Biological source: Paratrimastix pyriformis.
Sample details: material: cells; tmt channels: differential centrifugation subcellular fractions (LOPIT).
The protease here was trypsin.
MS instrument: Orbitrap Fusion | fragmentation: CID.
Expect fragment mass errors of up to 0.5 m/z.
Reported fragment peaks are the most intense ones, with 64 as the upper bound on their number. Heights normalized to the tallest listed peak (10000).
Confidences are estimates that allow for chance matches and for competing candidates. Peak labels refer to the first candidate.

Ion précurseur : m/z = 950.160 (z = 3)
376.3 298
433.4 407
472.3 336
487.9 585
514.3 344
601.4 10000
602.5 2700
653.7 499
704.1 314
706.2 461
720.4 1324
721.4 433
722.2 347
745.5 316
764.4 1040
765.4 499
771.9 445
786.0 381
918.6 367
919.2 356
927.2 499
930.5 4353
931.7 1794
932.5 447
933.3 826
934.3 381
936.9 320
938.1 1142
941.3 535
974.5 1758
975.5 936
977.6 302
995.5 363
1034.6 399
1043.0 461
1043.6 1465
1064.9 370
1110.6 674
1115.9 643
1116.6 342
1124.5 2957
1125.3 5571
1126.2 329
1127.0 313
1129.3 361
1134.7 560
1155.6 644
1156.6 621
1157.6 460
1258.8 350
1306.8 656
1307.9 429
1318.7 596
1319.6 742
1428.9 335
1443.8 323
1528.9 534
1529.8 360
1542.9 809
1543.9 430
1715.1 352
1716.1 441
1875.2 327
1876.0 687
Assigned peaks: 376.3 is y1+; 433.4 is y2+; 487.9 is y7++; 601.4 is y4+; 602.5 is y4+ iso1; 720.4 is b4+; 721.4 is b4+ iso1; 764.4 is y5+; 765.4 is y5+ iso1; 771.9 is b12++; 930.5 is b6+; 931.7 is b6+ iso1; 938.1 is b15++; 974.5 is y7+; 975.5 is y7+ iso1; 977.6 is b16-H2O++; 1043.0 is b17++; 1116.6 is y8-H2O+; 1124.5 is b18++; 1129.3 is y19++; 1134.7 is y8+; 1306.8 is y10+; 1307.9 is y10+ iso1; 1443.8 is b11+; 1542.9 is b12+; 1543.9 is b12+ iso1
Ranking:
1. (+229.16)-FQSQPLPETGEVGDC(+57.02)PLYPAGK(+229.16) [99%]
Elemental formula: C122[13C]8H200N28[15N]2O39S | Monoisotopic mass: 2847.4519 Da | Intensity explained: 60% | Cleavages seen: 11 of 21 | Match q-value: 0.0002 | Protein match: Uncharacterized protein (PAPYR_7940, A0ABQ8UBR1) | Order not shown by the fragments: F1-S3, P5-L6, P7-E11, G13-D14, P16-L17, P19-A20